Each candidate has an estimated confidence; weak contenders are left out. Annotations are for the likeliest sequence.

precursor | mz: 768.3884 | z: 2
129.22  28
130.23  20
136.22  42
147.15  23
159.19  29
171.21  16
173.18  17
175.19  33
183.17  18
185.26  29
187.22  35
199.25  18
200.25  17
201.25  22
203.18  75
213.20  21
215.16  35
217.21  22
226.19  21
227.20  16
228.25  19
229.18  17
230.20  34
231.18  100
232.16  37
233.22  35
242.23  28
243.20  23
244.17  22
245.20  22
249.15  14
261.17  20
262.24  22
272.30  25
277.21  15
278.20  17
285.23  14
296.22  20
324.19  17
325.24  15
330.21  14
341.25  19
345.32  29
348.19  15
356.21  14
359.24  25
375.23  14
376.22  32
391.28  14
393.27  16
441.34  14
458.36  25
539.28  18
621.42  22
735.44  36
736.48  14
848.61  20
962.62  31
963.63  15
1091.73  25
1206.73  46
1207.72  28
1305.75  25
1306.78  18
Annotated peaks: 175.19 is y1, 345.32 is y3, 458.36 is y4, 621.42 is y5, 735.44 is y6, 848.61 is y7, 962.62 is y8, 1091.73 is y9, 1206.73 is y10, 1305.75 is y11, 231.18 is b2, 330.21 is b3, 215.16 is y2-17, 441.34 is y4-17, 213.20 is b2-18, 203.18 is a2, 136.22 is Y immonium, 736.48 is y6 iso1, 963.63 is y8 iso1, 1207.72 is y10 iso1, 1306.78 is y11 iso1
Call: TEVDENLNYLLGR (very high)
Modified residues: none
Molecular formula: C66H106N18O24
Calculated monoisotopic mass: 1534.7627 Da
Error: -0.3 ppm
Explained intensity: 42%
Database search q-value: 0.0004
From protein: Nucleoprotein TPR isoform X1 (LOC413792, A0A7M7MP33)
Residues: 481-493
Observed mass: 1534.762 Da
Specificity: one end was not made by the enzyme

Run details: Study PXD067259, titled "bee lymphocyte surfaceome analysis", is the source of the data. Species of origin: Apis mellifera. Sample conditions: material: hemocytes; extract: cell-surface tryptic shaving peptides. Proteins were subjected to digestion with trypsin. Precursors were fragmented using HCD; instrument: Orbitrap Exploris 240. Fragment masses are of low resolution, good to about 0.5 m/z.